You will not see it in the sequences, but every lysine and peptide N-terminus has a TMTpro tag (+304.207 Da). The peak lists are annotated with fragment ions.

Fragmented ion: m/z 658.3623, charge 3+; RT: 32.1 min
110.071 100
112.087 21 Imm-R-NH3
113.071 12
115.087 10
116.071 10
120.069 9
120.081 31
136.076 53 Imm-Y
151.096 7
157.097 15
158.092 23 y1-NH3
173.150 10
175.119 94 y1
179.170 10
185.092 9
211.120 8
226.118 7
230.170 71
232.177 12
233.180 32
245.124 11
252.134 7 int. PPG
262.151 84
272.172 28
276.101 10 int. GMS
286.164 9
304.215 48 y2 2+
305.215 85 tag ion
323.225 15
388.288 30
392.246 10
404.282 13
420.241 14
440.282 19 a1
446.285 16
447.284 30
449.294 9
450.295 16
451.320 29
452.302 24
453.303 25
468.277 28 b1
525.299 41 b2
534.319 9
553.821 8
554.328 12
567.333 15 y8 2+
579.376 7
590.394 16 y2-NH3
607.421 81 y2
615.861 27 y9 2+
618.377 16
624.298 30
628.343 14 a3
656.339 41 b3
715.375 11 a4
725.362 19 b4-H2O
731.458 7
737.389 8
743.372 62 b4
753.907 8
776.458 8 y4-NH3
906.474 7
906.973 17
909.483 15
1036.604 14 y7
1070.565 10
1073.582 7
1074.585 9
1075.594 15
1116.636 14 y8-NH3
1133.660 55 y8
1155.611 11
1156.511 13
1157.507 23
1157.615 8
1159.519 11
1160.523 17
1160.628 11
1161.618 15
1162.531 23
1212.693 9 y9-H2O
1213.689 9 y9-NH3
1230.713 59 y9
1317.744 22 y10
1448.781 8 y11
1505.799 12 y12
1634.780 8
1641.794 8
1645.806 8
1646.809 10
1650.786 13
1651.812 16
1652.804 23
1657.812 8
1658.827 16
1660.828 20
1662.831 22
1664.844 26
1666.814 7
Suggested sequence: YGMSPPGSVADKR (firm, 99%)
Theoretical neutral mass: 1972.0697 Da
Cleavages seen: 8 of 12
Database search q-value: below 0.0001
Protein: Large ribosomal subunit protein uL24m (MRPL24, Q96A35)
Protein's organism: Homo sapiens

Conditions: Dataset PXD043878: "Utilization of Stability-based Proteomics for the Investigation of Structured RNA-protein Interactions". The sample was obtained from Homo sapiens. Experimental condition: strain: LNCaP; material: nuclear lysate. The protease used was trypsin. Note that the data were acquired on Orbitrap Exploris 480 with HCD fragmentation.